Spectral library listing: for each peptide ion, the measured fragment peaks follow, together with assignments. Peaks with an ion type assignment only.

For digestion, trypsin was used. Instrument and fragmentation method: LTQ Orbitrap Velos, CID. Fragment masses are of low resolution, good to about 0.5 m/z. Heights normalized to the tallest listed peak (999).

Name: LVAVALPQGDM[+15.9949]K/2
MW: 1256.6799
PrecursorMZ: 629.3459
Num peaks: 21
284.17 112 b3
355.20 161 a4
383.21 76 b4
426.28 56 a5
454.26 142 b5
466.24 35 y4
523.24 146 y10^2+
539.36 81 a6
567.39 410 b6
620.01 334 precursor-H2O^2+
691.29 999 y6
692.31 57 y6 iso1
792.40 27 b8
804.39 413 y7
875.40 512 y8
876.36 32 y8 iso1
956.52 98 y9-H2O
964.50 28 b10
974.49 135 y9
1045.49 200 y10
1111.57 29 b11
ID confidence: confident

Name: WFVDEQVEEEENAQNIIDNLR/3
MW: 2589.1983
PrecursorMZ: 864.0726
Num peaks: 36
402.20 84 y3
517.26 312 y4
518.31 52 y4 iso1
585.91 48 y10^2+
630.36 519 y5
631.34 174 y5 iso1
714.97 56 y12^2+
726.47 45 y6-NH3
743.40 153 y6
744.36 55 y6 iso1
803.42 328 b13^2+
805.36 98 b6
840.43 176 y7-NH3
841.62 54 y7-NH3 iso1
844.06 140 y14^2+
857.48 68 y7
904.35 240 b7
905.50 58 b7 iso1
924.57 184 b15^2+
968.50 95 y8-NH3
972.35 138 b16-H2O^2+ or b16-NH3^2+
981.06 999 b16^2+
985.49 174 y8
986.54 69 y8 iso1
1033.42 132 b8
1034.43 55 b8 iso1
1037.61 147 b17^2+
1056.56 67 y9
1057.57 46 y9 iso1
1129.29 120 y19^2+
1162.41 99 b9
1163.48 77 b9 iso1
1208.67 203 b20^2+
1291.45 51 b10
1420.58 47 b11
1534.52 48 b12
ID confidence: confident